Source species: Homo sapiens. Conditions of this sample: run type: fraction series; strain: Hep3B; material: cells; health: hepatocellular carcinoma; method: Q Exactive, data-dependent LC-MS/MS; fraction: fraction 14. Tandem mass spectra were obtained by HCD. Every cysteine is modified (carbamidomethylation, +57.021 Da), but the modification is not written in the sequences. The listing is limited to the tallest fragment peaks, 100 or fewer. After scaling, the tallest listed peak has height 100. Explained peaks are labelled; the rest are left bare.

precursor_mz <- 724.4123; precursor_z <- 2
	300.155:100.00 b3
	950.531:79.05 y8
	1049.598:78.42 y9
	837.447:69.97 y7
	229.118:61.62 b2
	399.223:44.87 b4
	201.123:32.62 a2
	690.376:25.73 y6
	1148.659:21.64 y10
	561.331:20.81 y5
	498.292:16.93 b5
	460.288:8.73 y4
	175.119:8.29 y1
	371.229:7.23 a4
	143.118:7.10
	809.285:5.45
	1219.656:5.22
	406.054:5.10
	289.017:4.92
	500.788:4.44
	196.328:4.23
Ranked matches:
1. DLAVVLFETATLR [99%]
Chemical formula: C66H110N16O20 | Mass error: +1.3 ppm | Matched intensity: 94% | Backbone bonds with an ion: 9 of 12 | Species: Homo sapiens | Precursor neutral mass: 1446.810 Da | Residues whose order the peaks leave open: D1-L2, A10-L12